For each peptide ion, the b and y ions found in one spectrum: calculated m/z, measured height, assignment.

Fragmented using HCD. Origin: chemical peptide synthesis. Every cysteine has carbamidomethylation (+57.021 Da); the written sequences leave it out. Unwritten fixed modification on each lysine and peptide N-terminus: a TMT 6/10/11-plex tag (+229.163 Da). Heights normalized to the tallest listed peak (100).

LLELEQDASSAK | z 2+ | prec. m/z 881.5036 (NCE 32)
343.254 <87.0> b1
376.276 <54.0> y1
447.313 <28.0> y2
456.338 <60.0> b2
534.345 <30.0> y3
585.381 <98.0> b3
621.377 <33.0> y4
692.414 <100.0> y5
698.465 <46.0> b4
807.441 <36.0> y6
827.508 <57.0> b5
935.500 <44.0> y7
955.566 <23.0> b6
1064.542 <43.0> y8
1070.593 <69.0> b7
1141.630 <19.0> b8
1177.626 <42.0> y9
1228.662 <12.0> b9
1306.669 <32.0> y10
1315.694 <7.0> b10
1386.731 <8.0> b11
1419.753 <33.0> y11

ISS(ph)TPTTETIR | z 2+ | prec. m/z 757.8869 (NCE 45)
175.119 <100.0> y1
288.203 <29.0> y2
343.254 <44.0> b1
389.251 <26.0> y3
430.286 <20.0> b2
518.293 <5.0> y4
619.341 <7.0> y5
720.389 <4.0> y6
817.441 <15.0> y7
918.489 <3.0> y8

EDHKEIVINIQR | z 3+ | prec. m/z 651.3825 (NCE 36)
175.119 <53.0> y1
303.178 <3.0> y2
359.213 <10.0> b1
416.262 <4.0> y3
474.240 <78.0> b2
484.782 <11.0> b4^2
530.305 <7.0> y4
549.303 <38.0> b5^2
605.845 <31.0> b6^2
611.299 <7.0> b3
643.389 <12.0> y5
655.379 <31.0> b7^2
671.424 <13.0> y9^2
711.922 <19.0> b8^2
739.954 <100.0> y10^2
742.457 <17.0> y6
768.943 <44.0> b9^2
797.467 <14.0> y11^2
825.485 <11.0> b10^2
855.541 <17.0> y7
889.514 <29.0> b11^2
984.584 <18.0> y8

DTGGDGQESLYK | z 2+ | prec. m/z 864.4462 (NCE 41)
345.197 <90.0> b1
376.276 <79.0> y1
446.245 <25.0> b2
503.266 <21.0> b3
539.339 <61.0> y2
560.288 <19.0> b4
652.423 <19.0> y3
675.315 <100.0> b5
732.336 <18.0> b6
739.455 <27.0> y4
860.395 <29.0> b7
868.498 <10.0> y5
989.437 <27.0> b8
996.556 <2.0> y6
1053.578 <16.0> y7
1076.469 <24.0> b9
1168.605 <2.0> y8
1189.553 <8.0> b10
1225.626 <2.0> y9
1282.648 <3.0> y10
1352.617 <4.0> b11
1383.695 <4.0> y11

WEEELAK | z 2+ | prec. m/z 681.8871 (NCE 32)
376.276 <86.0> y1
416.250 <77.0> b1
447.313 <79.0> y2
545.292 <78.0> b2
560.397 <69.0> y3
674.335 <61.0> b3
689.440 <63.0> y4
803.377 <100.0> b4
818.482 <81.0> y5
916.461 <79.0> b5
947.525 <97.0> y6
987.498 <61.0> b6

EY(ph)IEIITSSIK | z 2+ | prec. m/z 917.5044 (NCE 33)
359.213 <37.0> b1
376.276 <100.0> y1
489.360 <26.0> y2
576.392 <30.0> y3
602.242 <29.0> b2
663.424 <33.0> y4
715.327 <25.0> b3
764.472 <69.0> y5
844.369 <54.0> b4
957.453 <64.0> b5
990.640 <25.0> y7
1070.537 <46.0> b6
1119.682 <21.0> y8
1171.585 <4.0> b7
1232.766 <11.0> y9
1258.617 <3.0> b8
1458.733 <2.0> b10
1475.796 <10.0> y10

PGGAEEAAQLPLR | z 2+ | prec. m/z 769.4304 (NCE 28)
175.119 <100.0> y1
384.244 <39.4> b2
385.256 <78.9> y3
441.266 <23.9> b3
498.340 <28.2> y4
512.303 <40.8> b4
626.398 <12.7> y5
641.346 <57.8> b5
697.436 <22.5> y6
768.473 <78.9> y7
841.425 <38.0> b7
897.515 <35.2> y8
912.462 <35.2> b8
1026.558 <16.9> y9
1040.521 <64.8> b9
1097.595 <5.6> y10
1153.605 <60.5> b10
1154.616 <60.5> y11
1211.638 <22.5> y12
1363.742 <22.5> b12

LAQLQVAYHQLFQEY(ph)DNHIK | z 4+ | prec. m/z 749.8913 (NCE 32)
313.713 <20.0> y3^2
343.254 <9.0> b1
370.734 <33.0> y4^2
376.276 <100.0> y1
414.291 <7.0> b2
489.360 <54.0> y2
542.350 <29.0> b3
627.364 <22.0> b9^2
627.635 <41.0> y12^3
655.434 <17.0> b4
681.989 <16.0> y13^3
691.393 <38.0> b10^2
705.668 <14.0> y14^3
747.935 <29.0> b11^2
751.848 <41.0> y9^2
783.493 <29.0> b5
808.390 <44.0> y10^2
821.469 <11.0> b12^2
836.735 <15.0> b18^3
872.419 <15.0> y11^2
882.561 <16.0> b6
885.499 <14.0> b13^2
940.948 <26.0> y12^2
953.598 <34.0> b7
1022.480 <17.0> y13^2
1057.999 <14.0> y14^2
1116.661 <22.0> b8
1129.048 <12.0> b16^2
1186.070 <12.0> b17^2

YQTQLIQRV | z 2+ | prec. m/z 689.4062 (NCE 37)
118.086 <2.0> y1
274.187 <14.0> y2
393.234 <59.0> b1
402.246 <17.0> y3
493.293 <11.0> y8^2
515.330 <13.0> y4
521.292 <46.0> b2
622.340 <29.0> b3
628.414 <13.0> y5
630.867 <36.0> b8^2
750.398 <100.0> b4
756.473 <15.0> y6
857.520 <27.0> y7
863.482 <93.0> b5
976.567 <37.0> b6
985.579 <37.0> y8
1104.625 <13.0> b7

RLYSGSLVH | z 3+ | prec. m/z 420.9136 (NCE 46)
156.077 <100.0> y1
193.639 <8.0> b1^2
250.181 <2.0> b2^2
255.145 <4.0> y2
331.713 <2.0> b3^2
375.229 <5.0> b4^2
386.271 <9.0> b1
403.740 <5.0> b5^2
447.256 <2.0> b6^2
499.355 <2.0> b2
662.419 <1.0> b3
749.451 <3.0> b4
806.472 <8.0> b5
893.504 <5.0> b6

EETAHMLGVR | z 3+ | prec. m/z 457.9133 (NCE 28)
175.119 <11.0> y1
274.187 <2.0> y2
331.209 <28.0> y3
356.700 <52.0> y6^2
359.213 <3.0> b1
392.218 <4.0> y7^2
399.203 <100.0> b5^2
442.742 <5.0> y8^2
444.293 <79.0> y4
464.723 <23.0> b6^2
488.255 <10.0> b2
507.263 <4.0> y9^2
521.265 <6.0> b7^2
549.776 <10.0> b8^2
575.333 <91.0> y5
589.303 <23.0> b3
599.310 <2.0> b9^2
660.340 <89.0> b4
712.392 <11.0> y6
783.429 <2.0> y7
797.399 <6.0> b5

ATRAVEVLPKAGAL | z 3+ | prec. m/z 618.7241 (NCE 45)
132.102 <8.0> y1
203.139 <5.0> y2
279.682 <27.0> b3^2
301.207 <22.0> b1
315.200 <5.0> b4^2
364.734 <10.0> b5^2
393.258 <2.0> y6^2
402.255 <10.0> b2
429.256 <100.0> b6^2
478.790 <32.0> b7^2
499.334 <5.0> y8^2
535.332 <27.0> b8^2
558.356 <5.0> b3
583.858 <6.0> b9^2
629.393 <5.0> b4
688.456 <12.0> y5
728.462 <3.0> b5
785.508 <48.0> y6
857.504 <38.0> b6
898.592 <6.0> y7
956.573 <20.0> b7
997.661 <2.0> y8
1069.657 <16.0> b8
1166.709 <1.0> b9